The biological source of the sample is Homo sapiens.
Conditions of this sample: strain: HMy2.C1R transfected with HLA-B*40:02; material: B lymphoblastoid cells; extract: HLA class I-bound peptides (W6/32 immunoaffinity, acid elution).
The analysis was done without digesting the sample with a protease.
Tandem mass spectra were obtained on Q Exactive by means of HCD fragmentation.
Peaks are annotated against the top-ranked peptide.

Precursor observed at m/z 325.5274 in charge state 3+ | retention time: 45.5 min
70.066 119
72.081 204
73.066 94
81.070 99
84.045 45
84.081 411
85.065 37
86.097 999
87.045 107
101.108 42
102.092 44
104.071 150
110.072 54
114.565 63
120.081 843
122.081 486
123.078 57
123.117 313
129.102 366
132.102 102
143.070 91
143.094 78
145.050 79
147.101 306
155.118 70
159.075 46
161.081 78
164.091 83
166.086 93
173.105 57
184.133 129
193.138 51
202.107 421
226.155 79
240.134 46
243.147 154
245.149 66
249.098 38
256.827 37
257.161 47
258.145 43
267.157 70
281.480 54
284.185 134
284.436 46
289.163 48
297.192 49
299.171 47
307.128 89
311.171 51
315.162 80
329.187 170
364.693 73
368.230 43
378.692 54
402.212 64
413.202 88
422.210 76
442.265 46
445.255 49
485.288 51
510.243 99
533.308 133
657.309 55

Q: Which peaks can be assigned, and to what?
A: y1 166.086 | y5 533.308 | y5^2+ 267.157 | b2 258.145 | b4 442.265 | b2-H2O 240.134 | b3-H2O 311.171 | a1 101.108 | PKA internal 297.192 | PKAA internal 368.230 | imm(P) 70.066 | imm(E-H2O) 84.045 | imm(K-NH3) 84.081 | imm(L/I) 86.097 | imm(F) 120.081

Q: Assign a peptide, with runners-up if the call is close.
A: KEALPKAAF
Estimated confidence: highly likely